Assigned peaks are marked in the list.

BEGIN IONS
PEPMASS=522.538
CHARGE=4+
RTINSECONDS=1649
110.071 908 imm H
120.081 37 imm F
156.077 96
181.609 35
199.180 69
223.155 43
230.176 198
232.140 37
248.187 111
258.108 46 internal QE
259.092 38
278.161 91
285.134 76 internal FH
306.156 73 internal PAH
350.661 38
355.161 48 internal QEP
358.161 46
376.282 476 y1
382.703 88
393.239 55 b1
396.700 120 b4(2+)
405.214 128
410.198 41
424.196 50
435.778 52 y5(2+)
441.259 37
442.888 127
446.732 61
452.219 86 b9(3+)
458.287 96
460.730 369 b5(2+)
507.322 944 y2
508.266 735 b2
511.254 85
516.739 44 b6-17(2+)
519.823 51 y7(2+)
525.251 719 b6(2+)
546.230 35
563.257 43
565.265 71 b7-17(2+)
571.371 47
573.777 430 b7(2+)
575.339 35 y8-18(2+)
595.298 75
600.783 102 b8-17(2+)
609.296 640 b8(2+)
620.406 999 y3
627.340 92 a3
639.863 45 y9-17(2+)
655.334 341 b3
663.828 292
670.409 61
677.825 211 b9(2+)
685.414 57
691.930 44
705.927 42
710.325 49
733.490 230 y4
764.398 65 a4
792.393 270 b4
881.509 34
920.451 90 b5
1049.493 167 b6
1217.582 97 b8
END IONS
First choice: [+229.1629]-YDFHQEPAHILMK[+229.1629]
Probability: 99%
Chemical formula: C91[13C]8H149N21[15N]2O24S
Theoretical neutral mass: 2086.1076 Da
Matched intensity: 79%
Backbone bonds with an ion: 12 of 12
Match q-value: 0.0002
Species: Escherichia coli
Precursor neutral mass: 2086.123 Da
Order taken from the database: none

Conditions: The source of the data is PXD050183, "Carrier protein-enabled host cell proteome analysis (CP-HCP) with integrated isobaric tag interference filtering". The biological source of the sample is Escherichia coli. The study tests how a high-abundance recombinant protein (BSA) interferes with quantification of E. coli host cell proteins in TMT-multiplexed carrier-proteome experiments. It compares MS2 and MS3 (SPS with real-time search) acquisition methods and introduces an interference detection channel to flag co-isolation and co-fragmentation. Sample conditions: strain: DH5-alpha; material: cell lysate digest; medium: LB broth. Digestion of the proteins employed trypsin. Spectra were acquired by HCD fragmentation; the instrument was Orbitrap Fusion.